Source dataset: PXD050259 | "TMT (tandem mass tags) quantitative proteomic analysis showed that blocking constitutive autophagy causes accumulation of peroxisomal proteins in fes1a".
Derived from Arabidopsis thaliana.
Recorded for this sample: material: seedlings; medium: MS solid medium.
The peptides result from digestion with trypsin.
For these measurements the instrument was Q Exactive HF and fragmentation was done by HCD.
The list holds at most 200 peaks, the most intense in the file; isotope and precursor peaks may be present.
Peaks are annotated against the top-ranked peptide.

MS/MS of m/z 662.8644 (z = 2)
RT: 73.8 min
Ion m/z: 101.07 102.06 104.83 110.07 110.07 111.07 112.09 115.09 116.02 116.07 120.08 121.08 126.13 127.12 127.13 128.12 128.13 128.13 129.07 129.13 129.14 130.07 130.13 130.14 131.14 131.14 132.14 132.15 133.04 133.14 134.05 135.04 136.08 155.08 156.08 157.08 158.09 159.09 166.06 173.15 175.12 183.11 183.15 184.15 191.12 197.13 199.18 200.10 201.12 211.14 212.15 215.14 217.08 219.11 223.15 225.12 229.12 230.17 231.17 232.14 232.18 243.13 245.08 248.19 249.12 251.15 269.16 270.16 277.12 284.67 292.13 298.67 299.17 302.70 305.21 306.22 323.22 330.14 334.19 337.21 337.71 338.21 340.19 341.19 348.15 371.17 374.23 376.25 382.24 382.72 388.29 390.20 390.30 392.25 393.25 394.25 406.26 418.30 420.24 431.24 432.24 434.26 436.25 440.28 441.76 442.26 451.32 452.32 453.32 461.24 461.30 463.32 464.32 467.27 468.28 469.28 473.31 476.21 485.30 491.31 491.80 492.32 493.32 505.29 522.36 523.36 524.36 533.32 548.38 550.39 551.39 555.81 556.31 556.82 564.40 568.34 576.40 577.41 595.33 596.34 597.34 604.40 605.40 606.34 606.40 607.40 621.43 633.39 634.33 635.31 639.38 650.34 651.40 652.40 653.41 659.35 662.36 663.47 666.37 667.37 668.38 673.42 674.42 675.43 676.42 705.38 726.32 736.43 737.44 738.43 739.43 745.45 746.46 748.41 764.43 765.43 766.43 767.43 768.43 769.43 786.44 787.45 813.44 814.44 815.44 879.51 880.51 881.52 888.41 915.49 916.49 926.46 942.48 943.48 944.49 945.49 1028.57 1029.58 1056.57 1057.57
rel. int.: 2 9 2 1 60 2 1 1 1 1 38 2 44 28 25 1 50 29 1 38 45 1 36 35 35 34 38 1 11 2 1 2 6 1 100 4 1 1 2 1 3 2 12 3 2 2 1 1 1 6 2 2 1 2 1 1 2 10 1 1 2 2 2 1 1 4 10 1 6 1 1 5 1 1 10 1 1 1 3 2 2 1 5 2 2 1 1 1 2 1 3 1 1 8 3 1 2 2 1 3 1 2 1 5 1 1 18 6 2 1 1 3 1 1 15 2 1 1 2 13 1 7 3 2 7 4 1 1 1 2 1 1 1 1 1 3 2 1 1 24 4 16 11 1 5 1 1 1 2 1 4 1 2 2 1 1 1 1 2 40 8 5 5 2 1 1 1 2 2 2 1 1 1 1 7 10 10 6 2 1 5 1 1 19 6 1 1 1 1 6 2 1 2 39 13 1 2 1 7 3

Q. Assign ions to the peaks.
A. y1+ 156.08, y2+ 269.16, y3+ 382.24, b1+ 468.28, b2+ 596.34, b3+ 667.37, b4+ 814.44, b5+ 943.48, b6+ 1056.57, y2-H2O+ 251.15, b3-NH3+ 650.34, b5-NH3+ 926.46, a1+ 440.28, a2+ 568.34, a3+ 639.38, a4+ 786.44, a5+ 915.49, a6+ 1028.57, internal AF-CO 191.12, internal QA 200.10, internal EL-CO 215.14, internal AF 219.11, internal EL-H2O 225.12, internal EL 243.13, internal FE-CO 249.12, internal FE 277.12, internal AFE-H2O 330.14, internal AFE 348.15, internal FEL 390.20, internal AFEL 461.24, internal QAFE 476.21, Q immonium 101.07, E immonium 102.06, H immonium 110.07, F immonium 120.08, Y immonium 136.08, whole tag 305.21, reporter 126.13, reporter 127.12, reporter 127.13, reporter 128.12, reporter 128.13, reporter 128.13, reporter 129.13, reporter 129.14, reporter 130.13, reporter 130.14, reporter 131.14, reporter 131.14, reporter 132.14, reporter 132.15, reporter 133.14, H immonium isotope 111.07, F immonium isotope 121.08, y1+ isotope 157.08, y2+ isotope 270.16, whole tag isotope 306.22, b1+ isotope 469.28, b2+ isotope 597.34, b3+ isotope 668.38, a4+ isotope 787.45, b4+ isotope 815.44, a5+ isotope 916.49, b5+ isotope 944.49, b5+ 2nd isotope 945.49, a6+ isotope 1029.58, b6+ isotope 1057.57

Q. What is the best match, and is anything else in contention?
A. [TMTpro]-YQAFELIH
P(correct): 99%

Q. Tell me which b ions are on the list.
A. b1, b2, b3, b4, b5 and b6.

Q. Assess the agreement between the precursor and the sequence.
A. The m/z calculates to 662.8647, so the error is -0.4 ppm.